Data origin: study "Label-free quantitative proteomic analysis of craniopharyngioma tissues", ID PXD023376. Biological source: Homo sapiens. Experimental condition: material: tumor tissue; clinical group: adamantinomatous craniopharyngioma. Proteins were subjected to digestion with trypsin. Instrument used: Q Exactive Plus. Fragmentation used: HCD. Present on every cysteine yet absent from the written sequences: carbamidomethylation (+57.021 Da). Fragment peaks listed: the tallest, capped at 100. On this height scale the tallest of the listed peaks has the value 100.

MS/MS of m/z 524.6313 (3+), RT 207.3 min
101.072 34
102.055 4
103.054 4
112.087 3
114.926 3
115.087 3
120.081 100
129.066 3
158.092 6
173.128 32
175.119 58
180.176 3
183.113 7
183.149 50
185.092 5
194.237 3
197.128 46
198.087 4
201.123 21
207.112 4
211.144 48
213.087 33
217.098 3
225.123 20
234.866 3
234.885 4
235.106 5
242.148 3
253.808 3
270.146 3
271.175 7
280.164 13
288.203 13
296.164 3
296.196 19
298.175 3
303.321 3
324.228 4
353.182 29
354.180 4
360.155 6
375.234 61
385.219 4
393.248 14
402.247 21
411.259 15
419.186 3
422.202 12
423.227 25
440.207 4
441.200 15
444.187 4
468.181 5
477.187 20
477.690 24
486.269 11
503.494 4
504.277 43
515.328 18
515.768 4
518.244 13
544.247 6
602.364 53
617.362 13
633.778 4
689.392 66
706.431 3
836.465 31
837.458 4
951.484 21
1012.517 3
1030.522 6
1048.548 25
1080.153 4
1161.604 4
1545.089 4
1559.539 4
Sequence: ISLPLPN(deam)FSSLNLR
How sure: very high
Theoretical neutral mass: 1570.8719 Da | Error: +0.1 ppm | Intensity explained: 63% | Backbone bonds with an ion: 11 of 13 | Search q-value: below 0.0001 | From protein: Vimentin (VIM, P08670) | Residues: 411-424 | Observed mass: 1570.872 Da | Order not shown by the fragments: I1-S2, L3-P4
Ion assignments:
| m/z | ion |
|---|---|
| 112.087 | imm(R-NH3) |
| 120.081 | imm(F) |
| 158.092 | y1-NH3 |
| 173.128 | a2 |
| 175.119 | y1 |
| 183.113 | b2-H2O |
| 183.149 | int LP-CO |
| 185.092 | int PN(deam)-CO |
| 201.123 | b2 |
| 207.112 | int FS-CO |
| 211.144 | int LP |
| 213.087 | int PN(deam) |
| 217.098 | int FS-H2O |
| 235.106 | int FS |
| 271.175 | y2-NH3 |
| 280.164 | int SLP-H2O |
| 288.203 | y2 |
| 296.196 | b3-H2O |
| 298.175 | int SLP |
| 324.228 | int LPL |
| 360.155 | int PN(deam)F |
| 385.219 | y3-NH3 |
| 393.248 | b4-H2O |
| 402.247 | y3 |
| 411.259 | b4 |
| 423.227 | int PLPN(deam) |
| 515.328 | y4 |
| 515.768 | y9-H2O++ |
| 602.364 | y5 |
| 689.392 | y6 |
| 836.465 | y7 |
| 951.484 | y8 |
| 1030.522 | y9-H2O |
| 1048.548 | y9 |
| 1161.604 | y10 |